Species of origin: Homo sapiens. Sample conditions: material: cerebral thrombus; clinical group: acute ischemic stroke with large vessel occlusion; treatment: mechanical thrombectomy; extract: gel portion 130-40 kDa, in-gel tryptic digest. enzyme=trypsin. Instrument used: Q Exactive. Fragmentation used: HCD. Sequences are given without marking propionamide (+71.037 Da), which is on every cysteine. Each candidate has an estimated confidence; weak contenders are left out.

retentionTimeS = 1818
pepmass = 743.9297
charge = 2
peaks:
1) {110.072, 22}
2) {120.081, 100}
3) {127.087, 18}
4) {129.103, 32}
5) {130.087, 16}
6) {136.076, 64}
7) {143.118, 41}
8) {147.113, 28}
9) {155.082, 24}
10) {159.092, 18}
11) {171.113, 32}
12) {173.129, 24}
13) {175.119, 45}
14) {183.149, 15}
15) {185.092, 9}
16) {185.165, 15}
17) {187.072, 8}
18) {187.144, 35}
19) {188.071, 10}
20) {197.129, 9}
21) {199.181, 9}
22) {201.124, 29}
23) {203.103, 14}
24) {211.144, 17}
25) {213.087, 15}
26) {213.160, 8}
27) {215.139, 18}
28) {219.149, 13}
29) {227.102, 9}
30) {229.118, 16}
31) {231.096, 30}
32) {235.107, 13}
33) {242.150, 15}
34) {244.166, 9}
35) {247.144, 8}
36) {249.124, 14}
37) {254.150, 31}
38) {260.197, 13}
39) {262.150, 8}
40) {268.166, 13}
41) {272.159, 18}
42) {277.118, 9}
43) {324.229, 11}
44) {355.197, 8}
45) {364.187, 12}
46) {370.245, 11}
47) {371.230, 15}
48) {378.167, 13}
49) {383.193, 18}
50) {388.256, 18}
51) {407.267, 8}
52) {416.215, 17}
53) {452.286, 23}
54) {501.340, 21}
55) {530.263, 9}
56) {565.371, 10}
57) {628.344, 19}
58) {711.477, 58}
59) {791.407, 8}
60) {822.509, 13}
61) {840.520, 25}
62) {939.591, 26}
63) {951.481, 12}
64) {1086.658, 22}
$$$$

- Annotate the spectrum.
  120.081 is imm. F | 129.103 is y1-H2O | 130.087 is y1-NH3 | 143.118 is a2 | 147.113 is y1 | 171.113 is b2 | 183.149 is internal PI-CO | 187.144 is internal LT-CO | 197.129 is internal LT-H2O | 201.124 is internal VE-CO | 203.103 is internal TE-CO | 211.144 is internal PI | 213.087 is internal TE-H2O | 215.139 is internal LT | 219.149 is internal FV-CO | 227.102 is internal EP | 229.118 is internal VE | 231.096 is internal TE | 242.150 is internal IQ | 244.166 is a3 | 247.144 is internal FV | 249.124 is internal EF-CO | 254.150 is b3-H2O | 260.197 is y2 | 272.159 is b3 | 277.118 is internal EF | 324.229 is internal PII | 370.245 is y3-H2O | 371.230 is y3-NH3 | 378.167 is internal TEF | 383.193 is b4-H2O | 388.256 is y3 | 452.286 is internal PIIQ | 501.340 is y4 | 530.263 is b5-H2O | 565.371 is internal PIIQI | 711.477 is y6 | 822.509 is y7-H2O | 840.520 is y7 | 939.591 is y8 | 1086.658 is y9

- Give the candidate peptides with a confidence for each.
  * GLTEFVEPIIQIK - confident

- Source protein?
  Multimerin-1 (MMRN1, Q13201), residues 962 to 974.